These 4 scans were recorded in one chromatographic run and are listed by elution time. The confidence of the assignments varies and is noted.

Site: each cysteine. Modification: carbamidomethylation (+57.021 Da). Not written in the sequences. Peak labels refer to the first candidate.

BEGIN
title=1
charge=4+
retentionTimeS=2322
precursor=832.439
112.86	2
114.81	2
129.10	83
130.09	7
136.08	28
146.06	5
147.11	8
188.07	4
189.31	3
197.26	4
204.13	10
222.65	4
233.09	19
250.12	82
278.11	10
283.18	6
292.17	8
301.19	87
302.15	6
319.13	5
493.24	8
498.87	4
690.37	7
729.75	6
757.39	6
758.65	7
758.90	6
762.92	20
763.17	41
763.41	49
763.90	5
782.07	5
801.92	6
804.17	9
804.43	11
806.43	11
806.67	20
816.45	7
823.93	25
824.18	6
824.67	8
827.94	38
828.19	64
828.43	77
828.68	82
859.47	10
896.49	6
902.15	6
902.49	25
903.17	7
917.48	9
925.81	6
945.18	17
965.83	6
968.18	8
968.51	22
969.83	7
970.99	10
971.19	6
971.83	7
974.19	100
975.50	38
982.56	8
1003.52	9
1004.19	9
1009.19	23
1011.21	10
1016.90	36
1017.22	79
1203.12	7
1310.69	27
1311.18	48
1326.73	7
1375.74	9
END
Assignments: y(1)-18 = 129.10; y(1)-17 = 130.09; imm(Y) = 136.08; y(1) = 147.11; y(2) = 204.13; a(2) = 250.12; b(2) = 278.11; y(3)-18 = 283.18; y(3) = 301.19; b(4) = 493.24; y(27)^4 = 762.92; y(27)^4+i = 763.17; y(27)^4+2i = 763.41; b(19)^3 = 782.07; precursor-17^4 = 827.94; precursor-17^4+i = 828.19; y(24)^3 = 902.15; y(24)^3+i = 902.49; y(25)^3 = 945.18; b(25)^3 = 971.19; y(26)^3 = 974.19; y(10) = 982.56; b(26)^3 = 1009.19
Match: NYKSEEEFIHINNKLRRGDIIGVQGNPGK as its M+1 isotope
ID confidence: likely, 75%
Could also be: NYKSEEEFIHINNKLRRGDIIGVQGN(+0.98)PGK - unlikely, 5%
The 1 Da shift has two readings: isotope or deamidation.

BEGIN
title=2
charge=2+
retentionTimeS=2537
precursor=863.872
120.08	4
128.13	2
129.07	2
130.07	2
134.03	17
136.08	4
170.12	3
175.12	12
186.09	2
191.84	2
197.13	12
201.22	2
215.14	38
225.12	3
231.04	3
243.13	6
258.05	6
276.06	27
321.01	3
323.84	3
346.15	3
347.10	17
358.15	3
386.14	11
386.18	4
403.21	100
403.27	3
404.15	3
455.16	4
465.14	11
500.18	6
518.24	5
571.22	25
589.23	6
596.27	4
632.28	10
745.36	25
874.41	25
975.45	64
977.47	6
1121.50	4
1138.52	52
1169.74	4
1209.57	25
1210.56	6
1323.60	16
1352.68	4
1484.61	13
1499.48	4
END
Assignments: imm(Y) = 136.08; y(1) = 175.12; a(2) = 215.14; b(2)-18 = 225.12; b(2) = 243.13; int. CN(+0.98) = 276.06; int. CN(+0.98)A = 347.10; y(3)-17 = 386.18; y(3) = 403.21; b(4)-18 = 500.18; y(4) = 518.24; b(5)-18 = 571.22; b(5) = 589.23; y(10)-18^2 = 596.27; y(5) = 632.28; y(6) = 745.36; y(7) = 874.41; y(8) = 975.45; y(9)-17 = 1121.50; y(9) = 1138.52; y(10) = 1209.57; y(12) = 1484.61
Match: EICN(+0.98)AYTELNDPMR
ID confidence: confident, 99%
Could also be: none
Formula: C71H111N19O27S2
Share of listed intensity explained: 78%

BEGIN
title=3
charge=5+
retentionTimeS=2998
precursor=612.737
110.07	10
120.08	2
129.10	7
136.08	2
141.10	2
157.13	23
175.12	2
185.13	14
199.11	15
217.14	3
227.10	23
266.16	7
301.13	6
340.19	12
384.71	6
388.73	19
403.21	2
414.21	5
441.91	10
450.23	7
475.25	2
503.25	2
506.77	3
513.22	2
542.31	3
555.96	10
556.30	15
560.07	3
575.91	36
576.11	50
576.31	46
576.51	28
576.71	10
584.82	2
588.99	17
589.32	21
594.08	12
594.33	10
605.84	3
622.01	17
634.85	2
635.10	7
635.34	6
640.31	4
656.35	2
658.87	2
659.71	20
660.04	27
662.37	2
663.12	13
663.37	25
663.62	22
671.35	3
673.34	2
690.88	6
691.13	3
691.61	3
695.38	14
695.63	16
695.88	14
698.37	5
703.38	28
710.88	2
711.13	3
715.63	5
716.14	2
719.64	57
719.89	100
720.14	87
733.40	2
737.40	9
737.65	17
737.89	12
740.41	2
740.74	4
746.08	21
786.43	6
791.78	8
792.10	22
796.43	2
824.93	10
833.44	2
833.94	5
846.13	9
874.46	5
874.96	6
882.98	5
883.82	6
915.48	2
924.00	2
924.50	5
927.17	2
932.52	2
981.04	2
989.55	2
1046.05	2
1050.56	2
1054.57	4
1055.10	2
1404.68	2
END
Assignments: imm(H) = 110.07; imm(F) = 120.08; imm(Y) = 136.08; a(2) = 157.13; y(1) = 175.12; b(2) = 185.13; int. PEL = 340.19; y(6)^2 = 388.73; int. LYH = 414.21; y(10)^3 = 441.91; int. PELY = 503.25; int. LYHK = 542.31; y(14)^3 = 555.96; y(14)^3+i = 556.30; y(24)^5 = 575.91; y(24)^5+i = 576.11; y(24)^5+2i = 576.31; y(24)^5+3i = 576.51; y(15)^3 = 588.99; y(4)-17 = 589.32; y(16)^3 = 622.01; int. PELYH = 640.31; y(17)^3 = 659.71; y(17)^3+i = 660.04; y(10)^2 = 662.37; y(5) = 663.37; y(18)^3 = 703.38; y(11)-18^2 = 710.88; y(11)^2 = 719.89; y(19)^3 = 746.08; y(20)^3 = 791.78; y(14)-17^2 = 824.93; y(14)^2 = 833.44; y(21)^3 = 846.13; y(15)-17^2 = 874.46; y(15)-17^2+i = 874.96; y(15)^2 = 882.98; y(22)^3 = 883.82; y(16)-17^2 = 924.00; y(16)-17^2+i = 924.50; y(16)^2 = 932.52; y(18)-17^2 = 1046.05; y(8)-18 = 1050.56; y(18)^2 = 1054.57
Match: IAPELYHKMLVVGGIDRVYEIGRQFR
ID confidence: confident, 99%
Could also be: none
Formula: C140H223N39O36S
Share of listed intensity explained: 57%

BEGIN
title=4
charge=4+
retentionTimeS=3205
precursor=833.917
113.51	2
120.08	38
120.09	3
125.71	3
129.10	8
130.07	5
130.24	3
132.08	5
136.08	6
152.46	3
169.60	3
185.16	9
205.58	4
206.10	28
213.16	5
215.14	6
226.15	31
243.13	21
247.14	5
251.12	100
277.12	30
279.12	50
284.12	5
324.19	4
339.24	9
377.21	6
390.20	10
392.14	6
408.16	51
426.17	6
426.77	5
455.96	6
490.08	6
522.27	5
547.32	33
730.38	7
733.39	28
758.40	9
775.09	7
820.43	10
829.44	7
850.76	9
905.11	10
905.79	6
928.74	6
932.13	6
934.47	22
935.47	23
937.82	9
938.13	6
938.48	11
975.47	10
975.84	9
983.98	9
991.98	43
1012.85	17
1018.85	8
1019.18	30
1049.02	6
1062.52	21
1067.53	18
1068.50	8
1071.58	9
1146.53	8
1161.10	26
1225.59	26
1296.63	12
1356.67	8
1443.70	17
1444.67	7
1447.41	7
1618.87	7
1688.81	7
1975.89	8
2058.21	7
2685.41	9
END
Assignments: imm(F) = 120.08; imm(Y) = 136.08; int. IV-28 = 185.16; int. IV = 213.16; int. LT = 215.14; int. PK = 226.15; int. EI = 243.13; int. VF = 247.14; a(2) = 251.12; int. FE = 277.12; b(2) = 279.12; int. PGE = 284.12; int. PKI = 339.24; y(3) = 377.21; int. FEI = 390.20; int. FED = 392.14; b(3) = 408.16; y(5) = 547.32; y(6) = 733.39; y(7) = 820.43; y(8) = 934.47; y(8)+i = 935.47; y(24)^3 = 937.82; y(17)^2 = 991.98; y(9) = 1062.52; y(27)^3 = 1067.53; y(20)^2 = 1161.10; y(10) = 1225.59; y(11) = 1296.63; y(23)^2 = 1356.67; y(12) = 1443.70
Match: MFEIVFEDPKIPGEKQFAYQNSWGLTTR as its M+1 isotope
ID confidence: probable, 90%
Could also be: none
Formula: C154H227N37O44S
Share of listed intensity explained: 66%

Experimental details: The sample analysed here came from Homo sapiens. Peptides were generated by digestion with trypsin. Fragmentation type: HCD.